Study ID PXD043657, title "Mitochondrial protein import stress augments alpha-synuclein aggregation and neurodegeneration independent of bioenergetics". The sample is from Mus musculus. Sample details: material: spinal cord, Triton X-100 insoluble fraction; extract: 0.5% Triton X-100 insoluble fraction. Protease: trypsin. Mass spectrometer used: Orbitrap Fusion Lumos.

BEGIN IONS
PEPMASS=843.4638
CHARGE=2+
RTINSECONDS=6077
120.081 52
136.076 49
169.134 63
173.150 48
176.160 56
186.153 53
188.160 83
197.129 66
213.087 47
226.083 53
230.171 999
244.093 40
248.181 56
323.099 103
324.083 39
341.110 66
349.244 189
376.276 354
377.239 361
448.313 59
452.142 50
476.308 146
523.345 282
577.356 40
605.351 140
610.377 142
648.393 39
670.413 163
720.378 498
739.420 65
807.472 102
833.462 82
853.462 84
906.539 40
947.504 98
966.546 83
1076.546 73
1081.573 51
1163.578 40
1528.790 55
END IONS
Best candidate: (tmt)-FVEDLNESFK(tmt)
Certainty: 0.99
Runners-up: none close
Modified residues: a TMT 6/10/11-plex tag on the N-terminus and a TMT 6/10/11-plex tag on K10; Molecular formula: C72[13C]8H122N14[15N]2O23; Theoretical neutral mass: 1684.9078 Da; Backbone bonds with an ion: 9 of 9; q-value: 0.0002; Source protein: Protein disulfide-isomerase TMX3 (Tmx3, Q8BXZ1); Protein positions: 30-39; Species: Mus musculus; Neutral mass: 1684.913 Da; Peptide ends: one end was not made by the enzyme; Order not shown by the fragments: none
Ions assigned: 120.081 -> F immonium; 226.083 -> int NE-H2O; 230.171 -> tag ion; 244.093 -> int NE; 349.244 -> a1; 376.276 -> y1; 377.239 -> b1; 448.313 -> a2; 476.308 -> b2; 523.345 -> y2; 577.356 -> a3; 605.351 -> b3; 610.377 -> y3; 720.378 -> b4; 739.420 -> y4; 833.462 -> b5; 853.462 -> y5; 947.504 -> b6; 966.546 -> y6; 1076.546 -> b7; 1081.573 -> y7; 1163.578 -> b8